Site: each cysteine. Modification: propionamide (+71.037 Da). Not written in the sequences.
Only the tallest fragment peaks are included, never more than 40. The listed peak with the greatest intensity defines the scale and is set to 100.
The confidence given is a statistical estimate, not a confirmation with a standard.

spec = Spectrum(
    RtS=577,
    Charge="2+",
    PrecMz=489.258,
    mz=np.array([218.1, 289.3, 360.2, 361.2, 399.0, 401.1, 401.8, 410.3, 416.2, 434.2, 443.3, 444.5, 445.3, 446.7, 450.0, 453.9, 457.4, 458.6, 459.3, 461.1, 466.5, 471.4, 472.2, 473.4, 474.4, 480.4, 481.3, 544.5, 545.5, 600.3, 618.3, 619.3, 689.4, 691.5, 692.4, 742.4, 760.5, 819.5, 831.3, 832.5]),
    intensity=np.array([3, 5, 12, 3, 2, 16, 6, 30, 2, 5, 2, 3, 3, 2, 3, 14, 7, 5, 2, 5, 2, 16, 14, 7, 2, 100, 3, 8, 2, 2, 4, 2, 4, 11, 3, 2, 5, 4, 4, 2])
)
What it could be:
  ASQM(ox)AIAAAK (99%)
Intensity explained: 69%; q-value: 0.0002; Observed mass: 976.501 Da; Order taken from the database: A5-I6
Assigned peaks: y2 218.1; y3 289.3; y4 360.2; y6 544.5; y7 691.5; y8 819.5; y8^2+ 410.3; y9^2+ 453.9; b4 434.2; b6 618.3; b7 689.4; b8 760.5; b9 831.3; b4-18 416.2; b6-18 600.3; b8-18 742.4; precursor-18^2+ 480.4; y4 isotope 361.2; y6 isotope 545.5; y7 isotope 692.4; b9 isotope 832.5

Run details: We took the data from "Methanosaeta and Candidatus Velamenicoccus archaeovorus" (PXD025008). Sample details: run type: fraction series; organism: Methanosaeta and Candidatus Velamenicoccus archaeovorus (enrichment culture); material: cells; medium: methanogenic medium with limonene as carbon source; extract: 10 000 S pellet (10kS cells); fraction: gel slice 02. Proteins were proteolysed with trypsin. Acquisition details: instrument LTQ Orbitrap Velos, fragmentation CID. Fragment m/z values are accurate only to about 0.5.